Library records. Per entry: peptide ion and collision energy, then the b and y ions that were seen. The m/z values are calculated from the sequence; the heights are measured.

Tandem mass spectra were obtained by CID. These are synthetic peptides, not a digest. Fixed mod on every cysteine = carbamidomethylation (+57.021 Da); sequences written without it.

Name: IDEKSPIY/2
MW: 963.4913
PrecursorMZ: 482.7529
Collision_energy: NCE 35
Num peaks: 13
182.0812 440 y1
229.1183 160 b2
295.1652 20 y2
335.6740 50 b6(2+)
358.1609 40 b3
392.2180 160 y3
426.2109 10 y7(2+)
573.2878 30 b5
607.3450 50 y5
670.3406 40 b6
736.3876 350 y6
783.4247 999 b7
851.4146 100 y7

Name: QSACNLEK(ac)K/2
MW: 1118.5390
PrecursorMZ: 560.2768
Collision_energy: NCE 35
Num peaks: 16
216.0979 100 b2
287.1350 190 b3
317.2183 999 y2
417.2129 549 y6(2+)
446.2609 939 y3
447.1656 190 b4
452.7315 500 y7(2+)
487.2240 20 b8(2+)
496.2475 50 y8(2+)
673.3879 779 y5
674.2927 250 b6
803.3352 180 b7
833.4186 290 y6
904.4557 340 y7
973.4407 130 b8
991.4877 100 y8

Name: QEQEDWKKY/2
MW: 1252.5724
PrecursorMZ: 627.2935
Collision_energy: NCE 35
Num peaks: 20
182.0812 54 y1
258.1085 257 b2
310.1761 999 y2
370.1923 67 y5(2+)
386.1670 54 b3
434.7136 13 y6(2+)
438.2711 283 y3
472.7090 40 b7(2+)
498.7429 243 y7(2+)
515.2096 95 b4
536.7565 446 b8(2+)
563.2642 149 y8(2+)
630.2366 27 b5
739.3774 378 y5
816.3159 175 b6
868.4199 189 y6
944.4108 162 b7
996.4785 257 y7
1072.5059 13 b8
1125.5211 40 y8

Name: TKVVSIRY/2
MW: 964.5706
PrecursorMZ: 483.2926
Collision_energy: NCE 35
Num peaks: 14
182.0812 70 y1
230.1499 400 b2
329.2183 290 b3
338.1823 30 y2
392.7556 160 b7(2+)
428.2867 140 b4
432.7687 100 y7(2+)
451.2664 70 y3
515.3188 30 b5
538.2984 270 y4
628.4028 10 b6
637.3668 639 y5
736.4352 999 y6
784.5040 70 b7

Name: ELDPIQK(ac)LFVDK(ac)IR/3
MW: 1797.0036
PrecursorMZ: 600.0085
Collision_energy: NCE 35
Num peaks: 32
175.1190 80 y1
243.1339 230 b2
287.1714 40 y4(2+)
288.2030 200 y2
336.7056 230 y5(2+)
410.2398 280 y6(2+)
433.7346 250 b7(2+)
455.2137 30 b4
458.3085 220 y3
466.7818 230 y7(2+)
490.2766 430 b8(2+)
551.8346 210 y8(2+)
563.8108 979 b9(2+)
568.2977 130 b5
573.3355 999 y4
613.3450 160 b10(2+)
615.8639 130 y9(2+)
670.8585 60 b11(2+)
672.4039 979 y5
696.3563 80 b6
720.9323 310 y11(2+)
755.9113 380 b12(2+)
778.4457 430 y12(2+)
812.4532 490 b13(2+)
819.4723 919 y6
834.9878 10 y13(2+)
866.4618 310 b7
932.5564 80 y7
979.5459 370 b8
1102.6619 10 y8
1126.6143 80 b9
1225.6827 30 b10

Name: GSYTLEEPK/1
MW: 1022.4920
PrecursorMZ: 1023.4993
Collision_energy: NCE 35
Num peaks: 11
373.2082 358 y3
409.1718 151 b4
502.2508 942 y4
522.2559 75 b5
615.3348 999 y5
651.2985 264 b6
716.3825 659 y6
780.3410 603 b7
877.3938 75 b8
879.4458 226 y7
966.4778 38 y8